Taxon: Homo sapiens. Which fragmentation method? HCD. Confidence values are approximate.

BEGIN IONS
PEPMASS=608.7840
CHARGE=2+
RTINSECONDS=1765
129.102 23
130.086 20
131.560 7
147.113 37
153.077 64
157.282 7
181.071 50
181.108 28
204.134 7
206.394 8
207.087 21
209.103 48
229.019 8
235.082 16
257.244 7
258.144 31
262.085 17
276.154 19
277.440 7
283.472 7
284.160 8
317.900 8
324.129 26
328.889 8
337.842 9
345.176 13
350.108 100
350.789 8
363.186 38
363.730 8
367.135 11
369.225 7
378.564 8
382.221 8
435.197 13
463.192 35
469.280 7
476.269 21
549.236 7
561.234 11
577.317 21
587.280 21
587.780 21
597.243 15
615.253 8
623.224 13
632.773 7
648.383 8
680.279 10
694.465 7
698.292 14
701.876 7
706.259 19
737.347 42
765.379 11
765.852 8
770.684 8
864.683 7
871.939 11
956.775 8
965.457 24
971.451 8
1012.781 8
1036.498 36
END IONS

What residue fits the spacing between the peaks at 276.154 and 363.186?
Gap: 87.032 | Match: serine (S) | Residue mass: 87.032

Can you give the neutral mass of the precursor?
Computed: 1215.553 Da. Method: (m/z − 1.00728) × 2.

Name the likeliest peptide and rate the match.
  (+43.01)-HADIC(+57.02)TLSEK (high, 99%)

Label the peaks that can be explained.
147.11 [y1]; 276.15 [y2]; 363.19 [y3]; 476.27 [y4]; 577.32 [y5]; 737.35 [y6]; 965.46 [y8]; 1036.50 [y9]; 181.07 [b1]; 367.14 [b3]; 129.10 [y1-H2O]; 130.09 [y1-NH3]; 258.14 [y2-H2O]; 345.18 [y3-H2O]; 153.08 [a1]

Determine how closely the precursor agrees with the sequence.
m/z calculated: 608.7850. Resulting error: -1.6 ppm.

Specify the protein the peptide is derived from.
Albumin (ALB, P02768), residues 534 to 543.

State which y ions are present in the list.
y1, y2, y3, y4, y5, y6, y8 and y9.